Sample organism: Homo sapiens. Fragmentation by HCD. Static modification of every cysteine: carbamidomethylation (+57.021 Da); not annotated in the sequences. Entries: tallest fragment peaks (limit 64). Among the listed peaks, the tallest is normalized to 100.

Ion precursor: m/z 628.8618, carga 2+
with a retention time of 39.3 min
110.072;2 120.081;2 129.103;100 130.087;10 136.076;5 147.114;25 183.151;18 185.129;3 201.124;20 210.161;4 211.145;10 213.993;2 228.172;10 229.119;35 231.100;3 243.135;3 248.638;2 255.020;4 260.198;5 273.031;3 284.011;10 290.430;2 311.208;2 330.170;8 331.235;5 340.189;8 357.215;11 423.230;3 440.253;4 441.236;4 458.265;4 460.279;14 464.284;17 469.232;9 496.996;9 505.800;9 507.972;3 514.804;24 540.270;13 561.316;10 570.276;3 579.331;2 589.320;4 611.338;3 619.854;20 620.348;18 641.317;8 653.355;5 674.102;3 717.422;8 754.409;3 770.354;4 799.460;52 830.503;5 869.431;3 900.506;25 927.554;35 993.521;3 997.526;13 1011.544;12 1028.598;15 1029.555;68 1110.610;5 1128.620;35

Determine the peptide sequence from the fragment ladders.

The 2+ precursor at m/z 628.8618 corresponds to a neutral mass of 1255.709 Da.

y ions read from the C-terminal end; the starting point is water plus a proton (19.018):
y1 147.114: +128.096 = K
y2 260.198: +113.084 = L/I
y3 331.235: +71.037 = A
y4 460.279: +129.044 = E
y5 589.320: +129.041 = E
y7 799.460: +210.140 = a mass that would fit L/I + P
y8 900.506: +101.046 = T
y9 1029.555: +129.049 = E
y10 1128.620: +99.065 = V
Delta mass, final y ion to intact peptide (MH+): 128.10 = K

b ladder, starting at 1.007 for a proton, read from the N-terminus:
b2 228.172: +227.165 = a mass that would fit K + V
b3 357.215: +129.043 = E
b4 458.265: +101.050 = T
b? 997.526: +539.261 = a gap (residues unknown)
b? 1110.610: +113.084 = L/I
Remainder from the last b ion to MH+ minus water: 128.10 = K

Together the steps give KVET<gap 210.140>EEALK, with each open stretch written as its mass. Mass does not tell L from I, so L stands for either.

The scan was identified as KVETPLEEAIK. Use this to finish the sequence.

PL accounts for the 210.140 gap (calc. 210.137).
Total: 1255.702 Da calculated, 1255.709 Da from the precursor.

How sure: 99%
Fragment ions:
y1	147.114
y2	260.198
y3	331.235
y4	460.279
y5	589.320
y7	799.460
y8	900.506
y9	1029.555
y10	1128.620
b2	228.172
b3	357.215
b4	458.265
b9	997.526
b10	1110.610
y1-H2O	129.103
y1-NH3	130.087
y9-H2O	1011.544
b2-H2O	210.161
b2-NH3	211.145
b3-NH3	340.189
b4-H2O	440.253
b4-NH3	441.236
parent-H2O²⁺	619.854
parent-NH3²⁺	620.348
int(AI)	185.129
int(VE-CO)	201.124
int(VE)	229.119
int(ET)	231.100
int(LE)	243.135
int(VET)	330.170
int(PLEE)	469.232
int(PLEEA)	540.270
int(PLEEAI)	653.355